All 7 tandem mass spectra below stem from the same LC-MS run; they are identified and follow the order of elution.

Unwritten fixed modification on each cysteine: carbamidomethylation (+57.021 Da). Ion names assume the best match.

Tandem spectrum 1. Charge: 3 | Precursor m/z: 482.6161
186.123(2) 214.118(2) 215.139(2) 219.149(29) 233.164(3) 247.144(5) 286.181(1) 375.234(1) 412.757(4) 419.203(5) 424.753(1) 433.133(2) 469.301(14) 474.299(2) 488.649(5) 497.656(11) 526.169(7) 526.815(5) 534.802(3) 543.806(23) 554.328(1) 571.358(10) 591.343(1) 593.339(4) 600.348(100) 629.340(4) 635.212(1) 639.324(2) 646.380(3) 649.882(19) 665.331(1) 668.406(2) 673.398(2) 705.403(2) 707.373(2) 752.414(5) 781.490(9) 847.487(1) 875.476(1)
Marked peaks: 375.234 is y3+ | 474.299 is y4+ | 571.358 is y5+ | 286.181 is y5++ | 781.490 is y7+ | 469.301 is y8++ | 526.815 is y9++ | 600.348 is y10++ | 649.882 is y11++ | 247.144 is b2+ | 665.331 is b5+ | 875.476 is b7+ | 554.328 is y5-NH3+ | 591.343 is y10-H2O++ | 219.149 is a2+ | 847.487 is a7+ | 419.203 is int FDR
Peptide call: FVFDRPLPVSRL
Probability: 99%
Backbone bonds with an ion: 8 of 11
From protein: Proteasome subunit alpha type-1 (PSMA1, P25786)
Residues: 97-108
Observed mass: 1444.826 Da

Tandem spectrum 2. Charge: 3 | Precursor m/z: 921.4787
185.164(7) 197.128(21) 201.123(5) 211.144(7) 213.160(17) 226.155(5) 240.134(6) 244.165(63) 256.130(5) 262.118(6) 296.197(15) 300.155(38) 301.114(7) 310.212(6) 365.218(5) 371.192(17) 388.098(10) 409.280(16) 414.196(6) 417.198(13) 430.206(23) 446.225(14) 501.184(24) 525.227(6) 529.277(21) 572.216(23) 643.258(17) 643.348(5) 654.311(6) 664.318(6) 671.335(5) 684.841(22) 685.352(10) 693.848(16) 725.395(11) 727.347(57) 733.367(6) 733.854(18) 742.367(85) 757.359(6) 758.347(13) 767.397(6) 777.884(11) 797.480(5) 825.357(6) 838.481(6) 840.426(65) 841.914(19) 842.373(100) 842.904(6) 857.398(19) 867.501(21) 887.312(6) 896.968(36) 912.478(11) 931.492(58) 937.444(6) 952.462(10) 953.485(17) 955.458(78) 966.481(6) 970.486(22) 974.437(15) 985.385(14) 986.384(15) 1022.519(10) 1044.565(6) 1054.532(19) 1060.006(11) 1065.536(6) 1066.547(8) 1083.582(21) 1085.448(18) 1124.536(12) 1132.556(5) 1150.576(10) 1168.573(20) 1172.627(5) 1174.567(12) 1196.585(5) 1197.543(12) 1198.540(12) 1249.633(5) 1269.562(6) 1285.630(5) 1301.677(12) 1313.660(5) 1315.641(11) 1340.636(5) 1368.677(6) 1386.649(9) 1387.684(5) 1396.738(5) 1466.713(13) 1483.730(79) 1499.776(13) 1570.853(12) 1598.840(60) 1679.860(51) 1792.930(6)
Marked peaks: 727.347 is y8+ | 842.373 is y9+ | 955.458 is y10+ | 1054.532 is y11+ | 1168.573 is y12+ | 1315.641 is y13+ | 693.848 is y14++ | 1483.730 is y15+ | 742.367 is y15++ | 1679.860 is y17+ | 840.426 is y17++ | 1792.930 is y18+ | 896.968 is y18++ | 300.155 is b3+ | 371.192 is b4+ | 857.398 is b9+ | 970.486 is b10+ | 1083.582 is b11+ | 825.357 is y9-NH3+ | 937.444 is y10-H2O+ | 1150.576 is y12-H2O+ | 1368.677 is y14-H2O+ | 684.841 is y14-H2O++ | 1466.713 is y15-NH3+ | 733.367 is y15-H2O++ | 733.854 is y15-NH3++ | 525.227 is b6-NH3+ | 952.462 is b10-H2O+ | 1066.547 is b11-NH3+ | 185.164 is int VI-CO | 197.128 is int PV | 211.144 is int LP | 213.160 is int VI | 262.118 is int FN | 310.212 is int LPV | 365.218 is int PVPA | 430.206 is int PAFN | 529.277 is int PAFNV
Peptide call: ADLAGNSEVILPVPAFNVIN[Deamidated]GGSHAGNK
Probability: 99%
Backbone bonds with an ion: 13 of 27
From protein: Alpha-enolase (ENO1, P06733)
Residues: 135-162
Observed mass: 2761.414 Da

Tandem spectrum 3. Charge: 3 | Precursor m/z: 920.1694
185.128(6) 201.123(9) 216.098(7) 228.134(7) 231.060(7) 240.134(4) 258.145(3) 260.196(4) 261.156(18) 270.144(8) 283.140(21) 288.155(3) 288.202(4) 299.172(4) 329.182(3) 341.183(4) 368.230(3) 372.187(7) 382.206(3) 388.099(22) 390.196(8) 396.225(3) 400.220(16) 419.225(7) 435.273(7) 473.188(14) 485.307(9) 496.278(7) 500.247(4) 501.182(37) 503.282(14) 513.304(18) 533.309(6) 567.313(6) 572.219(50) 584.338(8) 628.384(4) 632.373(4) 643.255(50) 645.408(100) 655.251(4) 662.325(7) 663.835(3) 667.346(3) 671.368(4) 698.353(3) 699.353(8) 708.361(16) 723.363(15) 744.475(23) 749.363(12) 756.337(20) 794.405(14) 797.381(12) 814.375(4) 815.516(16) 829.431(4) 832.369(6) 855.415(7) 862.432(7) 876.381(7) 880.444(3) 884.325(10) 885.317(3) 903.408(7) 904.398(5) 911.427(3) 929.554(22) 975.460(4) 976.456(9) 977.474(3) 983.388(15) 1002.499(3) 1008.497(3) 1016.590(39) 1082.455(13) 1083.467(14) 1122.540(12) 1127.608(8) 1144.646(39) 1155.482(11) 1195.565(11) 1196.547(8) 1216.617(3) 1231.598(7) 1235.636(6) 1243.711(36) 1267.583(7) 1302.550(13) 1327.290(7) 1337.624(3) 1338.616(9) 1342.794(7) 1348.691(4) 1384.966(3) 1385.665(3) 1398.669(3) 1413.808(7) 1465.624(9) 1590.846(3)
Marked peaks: 288.202 is y2+ | 435.273 is y3+ | 645.408 is y5+ | 744.475 is y6+ | 815.516 is y7+ | 929.554 is y8+ | 1016.590 is y9+ | 1144.646 is y10+ | 1243.711 is y11+ | 1342.794 is y12+ | 1413.808 is y13+ | 185.128 is b2+ | 400.220 is b4+ | 513.304 is b5+ | 584.338 is b6+ | 671.368 is b7+ | 829.431 is b9+ | 1216.617 is b13+ | 628.384 is y5-NH3+ | 1127.608 is y10-NH3+ | 382.206 is b4-H2O+ | 496.278 is b5-NH3+ | 567.313 is b6-NH3+ | 1398.669 is b15-NH3+ | 485.307 is a5+ | 216.098 is int ASG | 299.172 is int NIA | 329.182 is int LTN | 372.187 is int SNAV
Peptide call: ALTNIASGTSAQTQAVVQSNAVPLFLR with an M+1 precursor
Probability: 90%
Backbone bonds with an ion: 18 of 26
From protein: Importin subunit alpha-4 (KPNA3, O00505)
Residues: 138-164
Observed mass: 2757.486 Da (M+1 peak)

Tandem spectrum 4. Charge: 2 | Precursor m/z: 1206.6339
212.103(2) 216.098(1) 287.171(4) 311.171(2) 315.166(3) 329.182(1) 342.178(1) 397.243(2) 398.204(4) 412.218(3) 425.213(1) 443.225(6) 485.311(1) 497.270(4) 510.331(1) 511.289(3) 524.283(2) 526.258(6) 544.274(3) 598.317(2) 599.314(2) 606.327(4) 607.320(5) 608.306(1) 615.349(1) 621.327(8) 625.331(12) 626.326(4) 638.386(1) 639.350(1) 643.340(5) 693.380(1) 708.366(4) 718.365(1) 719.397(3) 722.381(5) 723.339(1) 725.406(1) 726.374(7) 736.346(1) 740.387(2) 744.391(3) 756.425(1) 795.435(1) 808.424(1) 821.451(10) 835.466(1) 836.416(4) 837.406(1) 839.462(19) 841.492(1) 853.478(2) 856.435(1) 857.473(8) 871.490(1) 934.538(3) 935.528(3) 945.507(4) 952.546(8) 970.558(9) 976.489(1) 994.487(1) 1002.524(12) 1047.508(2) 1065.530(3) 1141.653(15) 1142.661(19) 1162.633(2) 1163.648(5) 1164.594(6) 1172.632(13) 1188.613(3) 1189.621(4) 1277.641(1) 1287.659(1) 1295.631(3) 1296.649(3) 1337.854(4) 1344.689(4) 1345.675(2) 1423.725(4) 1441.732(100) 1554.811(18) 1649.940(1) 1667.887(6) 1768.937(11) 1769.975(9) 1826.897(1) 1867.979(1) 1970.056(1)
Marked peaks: 606.327 is y6+ | 945.507 is y9+ | 1002.524 is y10+ | 1172.632 is y12+ | 1287.659 is y13+ | 1344.689 is y14+ | 1441.732 is y15+ | 1554.811 is y16+ | 1667.887 is y17+ | 1768.937 is y18+ | 216.098 is b3+ | 315.166 is b4+ | 443.225 is b5+ | 544.274 is b6+ | 643.340 is b7+ | 744.391 is b8+ | 857.473 is b9+ | 970.558 is b10+ | 1423.725 is y15-H2O+ | 425.213 is b5-H2O+ | 526.258 is b6-H2O+ | 625.331 is b7-H2O+ | 726.374 is b8-H2O+ | 839.462 is b9-H2O+ | 952.546 is b10-H2O+ | 287.171 is a4+ | 615.349 is a7+ | 311.171 is int VQT-H2O | 329.182 is int VQT | 342.178 is int GGVQ
Peptide call: TGGVQTVTLIPGDGIGPEISAAVMK with an M+1 precursor
Probability: 90%
Backbone bonds with an ion: 14 of 24
From protein: Isocitrate dehydrogenase [NAD] subunit alpha, mitochondrial (IDH3A, P50213)
Residues: 28-52
Observed mass: 2411.253 Da (M+1 peak)

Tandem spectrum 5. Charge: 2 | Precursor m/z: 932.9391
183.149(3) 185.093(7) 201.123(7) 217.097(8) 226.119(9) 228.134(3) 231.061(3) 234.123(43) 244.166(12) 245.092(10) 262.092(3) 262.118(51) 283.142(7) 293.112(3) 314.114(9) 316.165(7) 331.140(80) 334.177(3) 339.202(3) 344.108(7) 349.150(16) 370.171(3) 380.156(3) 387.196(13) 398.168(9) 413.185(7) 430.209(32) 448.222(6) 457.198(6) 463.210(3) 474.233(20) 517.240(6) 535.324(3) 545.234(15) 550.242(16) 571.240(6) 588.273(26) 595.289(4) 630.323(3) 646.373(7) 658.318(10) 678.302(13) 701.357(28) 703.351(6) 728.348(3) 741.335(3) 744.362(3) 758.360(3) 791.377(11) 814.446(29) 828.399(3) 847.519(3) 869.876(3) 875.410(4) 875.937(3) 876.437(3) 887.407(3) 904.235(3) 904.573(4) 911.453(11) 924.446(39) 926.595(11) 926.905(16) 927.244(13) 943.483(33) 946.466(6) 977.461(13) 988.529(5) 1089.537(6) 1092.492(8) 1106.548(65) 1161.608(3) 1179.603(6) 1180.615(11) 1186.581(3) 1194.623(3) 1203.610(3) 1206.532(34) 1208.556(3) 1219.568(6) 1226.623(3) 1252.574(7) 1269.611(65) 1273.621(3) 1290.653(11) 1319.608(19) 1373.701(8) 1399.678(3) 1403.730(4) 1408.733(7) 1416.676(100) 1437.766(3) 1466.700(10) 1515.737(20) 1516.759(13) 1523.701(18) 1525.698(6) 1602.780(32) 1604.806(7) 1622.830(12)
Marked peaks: 387.196 is y3+ | 474.233 is y4+ | 588.273 is y5+ | 701.357 is y6+ | 814.446 is y7+ | 943.483 is y8+ | 1106.548 is y9+ | 1269.611 is y10+ | 1416.676 is y11+ | 1515.737 is y12+ | 1602.780 is y13+ | 262.118 is b2+ | 349.150 is b3+ | 448.222 is b4+ | 595.289 is b5+ | 758.360 is b6+ | 370.171 is y3-NH3+ | 457.198 is y4-NH3+ | 571.240 is y5-NH3+ | 1252.574 is y10-NH3+ | 245.092 is b2-NH3+ | 331.140 is b3-H2O+ | 430.209 is b4-H2O+ | 234.123 is a2+ | 185.093 is int SP | 228.134 is int LN | 293.112 is int YE | 316.165 is int FSV-H2O | 334.177 is int FSV
Peptide call: NFSVFYYEILNSPDR with an M+1 precursor
Probability: 90%
Backbone bonds with an ion: 11 of 14
From protein: 14-3-3 protein epsilon (YWHAE, P62258)
Residues: 176-190
Observed mass: 1863.864 Da (M+1 peak)

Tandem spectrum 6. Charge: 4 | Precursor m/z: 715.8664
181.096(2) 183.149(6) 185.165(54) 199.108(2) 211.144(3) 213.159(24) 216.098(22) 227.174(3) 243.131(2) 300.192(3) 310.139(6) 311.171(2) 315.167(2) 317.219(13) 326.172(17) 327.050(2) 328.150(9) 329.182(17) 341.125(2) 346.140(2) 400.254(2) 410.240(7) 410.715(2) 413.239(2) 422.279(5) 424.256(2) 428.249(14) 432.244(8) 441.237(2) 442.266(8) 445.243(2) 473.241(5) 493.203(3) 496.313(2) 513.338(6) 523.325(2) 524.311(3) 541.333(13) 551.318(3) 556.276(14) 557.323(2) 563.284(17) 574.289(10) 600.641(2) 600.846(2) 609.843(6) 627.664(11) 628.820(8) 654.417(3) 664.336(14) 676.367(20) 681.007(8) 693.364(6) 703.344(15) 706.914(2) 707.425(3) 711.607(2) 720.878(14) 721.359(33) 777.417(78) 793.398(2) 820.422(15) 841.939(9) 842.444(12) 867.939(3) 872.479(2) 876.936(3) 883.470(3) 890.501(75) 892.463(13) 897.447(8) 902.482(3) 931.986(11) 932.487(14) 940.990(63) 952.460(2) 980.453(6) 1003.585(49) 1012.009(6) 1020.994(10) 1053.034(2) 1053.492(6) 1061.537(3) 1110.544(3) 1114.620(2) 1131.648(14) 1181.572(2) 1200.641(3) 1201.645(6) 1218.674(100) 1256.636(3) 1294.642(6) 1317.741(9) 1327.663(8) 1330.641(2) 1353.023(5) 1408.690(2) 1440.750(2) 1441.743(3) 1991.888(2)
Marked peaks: 422.279 is y3+ | 551.318 is y4+ | 1256.636 is y10+ | 628.820 is y10++ | 1327.663 is y11+ | 664.336 is y11++ | 1440.750 is y12+ | 720.878 is y12++ | 777.417 is y13++ | 841.939 is y14++ | 892.463 is y15++ | 940.990 is y16++ | 627.664 is y16+++ | 1020.994 is y17++ | 681.007 is y17+++ | 211.144 is b2+ | 326.172 is b3+ | 473.241 is b4+ | 574.289 is b5+ | 721.359 is b6+ | 820.422 is b7+ | 980.453 is b8+ | 445.243 is y7-H2O++ | 883.470 is y15-H2O++ | 931.986 is y16-H2O++ | 932.487 is y16-NH3++ | 1012.009 is y17-H2O++ | 1061.537 is y18-H2O++ | 556.276 is b5-H2O+ | 703.344 is b6-H2O+ | 183.149 is a2+ | 693.364 is a6+ | 952.460 is a8+ | 711.607 is precursor-NH3++++ | 310.139 is int PTE-H2O | 328.150 is int PTE | 441.237 is int PTEI | 842.444 is y14++ iso1 | 1441.743 is y12+ iso1
Peptide call: PLDFTFVCPTEIIAFSDRAEEFKK
Probability: 99%
Backbone bonds with an ion: 15 of 23
From protein: Peroxiredoxin-1 (PRDX1, Q06830)
Residues: 45-68
Observed mass: 2859.436 Da

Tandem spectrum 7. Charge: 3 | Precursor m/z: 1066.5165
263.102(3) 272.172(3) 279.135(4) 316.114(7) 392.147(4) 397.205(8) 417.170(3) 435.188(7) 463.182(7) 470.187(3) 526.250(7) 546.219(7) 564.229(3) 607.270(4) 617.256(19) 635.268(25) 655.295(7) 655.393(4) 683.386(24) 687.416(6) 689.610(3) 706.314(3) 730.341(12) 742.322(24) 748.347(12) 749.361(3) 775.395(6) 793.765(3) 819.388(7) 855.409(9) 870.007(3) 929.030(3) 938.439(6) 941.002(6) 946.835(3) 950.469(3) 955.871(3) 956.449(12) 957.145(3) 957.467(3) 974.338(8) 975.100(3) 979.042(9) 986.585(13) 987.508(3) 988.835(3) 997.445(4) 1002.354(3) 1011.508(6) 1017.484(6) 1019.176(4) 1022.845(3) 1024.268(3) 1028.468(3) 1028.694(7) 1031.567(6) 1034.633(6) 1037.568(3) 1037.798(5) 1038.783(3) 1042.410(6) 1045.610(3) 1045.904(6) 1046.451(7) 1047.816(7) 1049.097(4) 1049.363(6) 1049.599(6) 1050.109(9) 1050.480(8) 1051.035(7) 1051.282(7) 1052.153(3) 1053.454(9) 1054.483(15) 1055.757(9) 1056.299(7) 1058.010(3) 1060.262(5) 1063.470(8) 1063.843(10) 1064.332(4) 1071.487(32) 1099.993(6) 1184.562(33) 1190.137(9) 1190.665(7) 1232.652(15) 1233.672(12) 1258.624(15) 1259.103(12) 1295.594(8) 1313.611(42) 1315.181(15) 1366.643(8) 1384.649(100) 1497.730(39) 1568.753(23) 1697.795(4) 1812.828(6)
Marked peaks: 397.205 is y3+ | 526.250 is y4+ | 655.295 is y5+ | 742.322 is y6+ | 855.409 is y7+ | 956.449 is y8+ | 1071.487 is y9+ | 1184.562 is y10+ | 1313.611 is y11+ | 1384.649 is y12+ | 1497.730 is y13+ | 749.361 is y13++ | 1568.753 is y14+ | 938.439 is y8-H2O+ | 1053.454 is y9-H2O+ | 1295.594 is y11-H2O+ | 1366.643 is y12-H2O+ | 263.102 is int FD
Peptide call: [Acetyl]-PDRACRLAKAAFDDAIAELDTLSEESYK
Probability: 90%
Backbone bonds with an ion: 12 of 27
From protein: 14-3-3 protein epsilon (YWHAE, P62258)
Residues: 188-215
Observed mass: 3196.528 Da

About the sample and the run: Sample source (organism): Homo sapiens. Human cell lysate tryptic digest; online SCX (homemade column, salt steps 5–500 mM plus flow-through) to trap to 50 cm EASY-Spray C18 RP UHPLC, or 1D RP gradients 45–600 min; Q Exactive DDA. Sample conditions: material: cell lysate tryptic digest; method: 1D RP UHPLC-MS/MS, 600 min gradient. Which fragmentation method? HCD.